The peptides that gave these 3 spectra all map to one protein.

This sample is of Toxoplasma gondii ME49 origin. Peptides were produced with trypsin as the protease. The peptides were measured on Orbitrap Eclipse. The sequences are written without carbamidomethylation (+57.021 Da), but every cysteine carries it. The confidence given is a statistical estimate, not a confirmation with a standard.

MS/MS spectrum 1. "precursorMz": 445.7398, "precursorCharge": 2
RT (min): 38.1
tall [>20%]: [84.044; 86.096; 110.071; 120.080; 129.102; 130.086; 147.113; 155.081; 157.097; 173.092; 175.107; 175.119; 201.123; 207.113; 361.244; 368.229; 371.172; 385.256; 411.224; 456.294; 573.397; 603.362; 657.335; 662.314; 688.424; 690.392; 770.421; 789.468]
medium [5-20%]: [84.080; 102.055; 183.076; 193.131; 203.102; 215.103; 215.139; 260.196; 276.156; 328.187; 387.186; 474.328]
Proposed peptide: EASFAPLR
P(correct): 0.99
Explained peaks: immonium E-H2O 84.044, immonium L/I 86.096, a1 102.055, immonium F 120.080, a2 173.092, y1 175.119, b2-H2O 183.076, y3-NH3 368.229, y3 385.256, y4 456.294, y5 603.362, y6 690.392

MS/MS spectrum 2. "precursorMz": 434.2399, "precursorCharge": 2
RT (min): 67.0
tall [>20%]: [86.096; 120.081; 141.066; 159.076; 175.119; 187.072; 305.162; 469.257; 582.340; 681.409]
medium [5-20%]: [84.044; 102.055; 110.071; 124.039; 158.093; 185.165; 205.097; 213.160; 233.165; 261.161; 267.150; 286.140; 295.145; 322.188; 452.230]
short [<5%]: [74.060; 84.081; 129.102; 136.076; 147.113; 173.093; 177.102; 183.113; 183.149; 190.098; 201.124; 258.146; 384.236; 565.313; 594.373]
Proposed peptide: GEVLFFR
P(correct): 0.99
Explained peaks: immonium E-H2O 84.044, immonium L/I 86.096, immonium E 102.055, immonium F 120.081, y1-NH3 158.093, a2 159.076, y1 175.119, internal-VL-CO 185.165, b2 187.072, internal-VL 213.160, internal-LF-CO 233.165, a3 258.146, internal-LF 261.161, internal-FF-CO 267.150, b3 286.140, internal-FF 295.145, y2-NH3 305.162, y2 322.188, y3-NH3 452.230, y3 469.257, y4-NH3 565.313, y4 582.340, y5 681.409

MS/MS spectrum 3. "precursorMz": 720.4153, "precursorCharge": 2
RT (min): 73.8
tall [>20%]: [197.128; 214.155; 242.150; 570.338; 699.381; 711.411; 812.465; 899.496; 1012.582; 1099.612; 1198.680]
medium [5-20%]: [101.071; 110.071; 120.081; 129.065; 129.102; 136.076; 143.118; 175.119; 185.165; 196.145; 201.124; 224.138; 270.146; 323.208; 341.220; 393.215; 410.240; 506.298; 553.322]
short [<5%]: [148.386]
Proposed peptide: QIVSLSLEPAGAVR
P(correct): 0.99
Explained peaks: a1 101.071, internal-AG 129.065, y1 175.119, internal-SL 201.124, a2 214.155, b2-H2O 224.138, b2 242.150, b3-H2O 323.208, b3 341.220, b4-H2O 410.240, y6 570.338, y7 699.381, parent-H2O++ 711.411, y8 812.465, y9 899.496, y10 1012.582, y11 1099.612, y12 1198.680

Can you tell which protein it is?
NUP210 Ig-like domain-containing protein (TGME49_297745, S8GJZ6).